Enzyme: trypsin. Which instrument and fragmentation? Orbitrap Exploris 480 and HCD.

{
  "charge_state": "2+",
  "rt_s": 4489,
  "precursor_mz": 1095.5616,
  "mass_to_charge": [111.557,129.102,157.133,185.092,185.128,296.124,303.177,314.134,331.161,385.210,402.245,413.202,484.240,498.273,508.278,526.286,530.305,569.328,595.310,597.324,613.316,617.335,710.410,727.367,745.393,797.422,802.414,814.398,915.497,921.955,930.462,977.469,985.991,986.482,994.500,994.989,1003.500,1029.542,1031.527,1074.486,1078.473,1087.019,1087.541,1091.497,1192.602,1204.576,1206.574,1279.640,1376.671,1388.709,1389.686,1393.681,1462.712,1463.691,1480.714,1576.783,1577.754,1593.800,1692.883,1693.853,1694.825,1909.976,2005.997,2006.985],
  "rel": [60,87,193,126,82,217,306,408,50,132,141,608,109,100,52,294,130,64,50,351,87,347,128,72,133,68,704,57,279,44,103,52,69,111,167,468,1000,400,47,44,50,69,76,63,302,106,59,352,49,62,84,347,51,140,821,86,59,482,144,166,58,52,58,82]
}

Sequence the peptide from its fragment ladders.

The precursor, m/z 1095.5616 with charge state 2+, has neutral mass 2189.109 Da.

Stepping through the y ions from the C-terminus, beginning from water plus a proton (19.018):
y2 303.177: +284.159 = a gap consistent with Q + R
y3 402.245: +99.068 = V
y4 530.305: +128.060 = Q
y5 617.335: +87.030 = S
y6 745.393: +128.058 = Q
y7 802.414: +57.021 = G
y8 915.497: +113.083 = L/I
y9 1029.542: +114.045 = N
y10 1192.602: +163.060 = Y
y11 1279.640: +87.038 = S
y12 1393.681: +114.041 = N
y13 1480.714: +87.033 = S
y14 1593.800: +113.086 = L/I
y15 1692.883: +99.083 = V
y(n) 2005.997: +313.114 = an unresolved gap
What is left from the last y ion to MH+: 184.12 = a gap consistent with A + L/I

b ions: N-terminus first, starting mass one proton (1.007):
b2 185.128: +184.121 = a gap consistent with A + L/I
b(n) 597.324: +412.196 = an unresolved gap
b(n) 710.410: +113.086 = L/I
b(n) 1388.709: +678.299 = an unresolved gap

These singly charged ions give only part of the sequence: {184.121}{313.114}VLSNSYNLGQSQV{284.159}. Read L as L or I.

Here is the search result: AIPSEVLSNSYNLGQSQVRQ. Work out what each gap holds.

184.121: AI, 184.121 by calculation
313.114: PSE, 313.127 by calculation
284.159: RQ, 284.160 by calculation
Whole peptide: calculated 2189.108 Da, measured 2189.109.

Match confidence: 0.99
Peak identities: 1003.500 y18++, 1480.714 y13+, 802.414 y7+, 413.202 internal PSEV, 1593.800 y14+, 994.989 y18-NH3++, 314.134 internal PSE, 1029.542 y9+, 1279.640 y11+, 597.324 b6+, 1393.681 y12+, 617.335 y5+, 303.177 y2+, 1192.602 y10+, 526.286 internal PSEVL, 915.497 y8+, 296.124 internal PSE-H2O, 157.133 a2+, 994.500 y18-H2O++, 1692.883 y15+, 402.245 y3+, 1463.691 y13-NH3+, 745.393 y6+, 530.305 y4+, 710.410 b7+, 185.092 internal PS, 613.316 internal PSEVLS, 1576.783 y14-NH3+, 185.128 b2+, 2006.985 y18+ M+1, 569.328 a6+, 1388.709 b13+, 2005.997 y18+, 1462.712 y13-H2O+, 1376.671 y12-NH3+